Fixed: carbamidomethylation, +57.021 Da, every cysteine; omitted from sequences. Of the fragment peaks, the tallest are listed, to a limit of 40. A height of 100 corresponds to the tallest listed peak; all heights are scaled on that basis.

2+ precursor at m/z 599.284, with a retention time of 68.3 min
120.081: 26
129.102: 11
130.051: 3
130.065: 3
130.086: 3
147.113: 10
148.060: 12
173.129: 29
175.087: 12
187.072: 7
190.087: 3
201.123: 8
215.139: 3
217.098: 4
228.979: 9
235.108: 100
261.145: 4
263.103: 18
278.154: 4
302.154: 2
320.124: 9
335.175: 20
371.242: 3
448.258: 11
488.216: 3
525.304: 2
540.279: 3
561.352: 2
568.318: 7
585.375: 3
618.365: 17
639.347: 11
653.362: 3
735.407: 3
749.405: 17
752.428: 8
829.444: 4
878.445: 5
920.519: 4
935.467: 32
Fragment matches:
* 147.113 = y1 +K
* 278.154 = y2 +M
* 335.175 = y3 +G
* 448.258 = y4 +L
* 618.365 = y6 +GL
* 749.405 = y7 +M
* 878.445 = y8 +E
* 935.467 = y9 +G
* 263.103 = b2 +DF
* 320.124 = b3 +G
* 129.102 = y1-H2O
* 130.086 = y1-NH3
* 235.108 = a2
* 187.072 = internal GE
* 302.154 = internal MGL
* 120.081 = imm F
Best candidate: DFGEMGLLGMK, probability 0.99
Modified residues: none
Formula: C52H84N12O16S2
Explained intensity: 67%
Cleavages seen: 8 of 10
Precursor neutral mass: 1196.553 Da

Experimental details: Sample conditions: organism: Metallosphaera javensis and Candidatus Micrarchaeota ARM-1; material: whole cells; treatment: co-culture with symbiont ARM-1. Digestion was done with trypsin. Acquisition: HCD on Orbitrap Exploris 480.